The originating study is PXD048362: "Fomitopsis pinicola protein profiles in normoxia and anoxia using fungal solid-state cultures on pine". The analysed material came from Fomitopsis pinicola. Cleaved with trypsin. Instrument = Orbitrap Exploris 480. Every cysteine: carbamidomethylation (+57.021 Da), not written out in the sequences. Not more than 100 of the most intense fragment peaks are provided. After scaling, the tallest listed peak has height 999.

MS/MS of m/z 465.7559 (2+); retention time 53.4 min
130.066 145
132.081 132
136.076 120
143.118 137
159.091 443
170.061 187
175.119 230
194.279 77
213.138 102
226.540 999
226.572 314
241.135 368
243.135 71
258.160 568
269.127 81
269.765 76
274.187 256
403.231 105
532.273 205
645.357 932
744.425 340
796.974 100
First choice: WVLEEVR
Probability correct: 99%
Chemical formula: C43H67N11O12; Monoisotopic mass: 929.4971 Da; Precursor mass error: +0.2 ppm; Share of listed intensity explained: 53%; Bonds covered: 6 of 6; Measured neutral mass: 929.497 Da
Peak assignments: 645.357 is y5 | 258.160 is a2 | 159.091 is immonium W | 744.425 is y6 | 274.187 is y2 | 175.119 is y1 | 532.273 is y4 | 403.231 is y3 | 243.135 is internal LE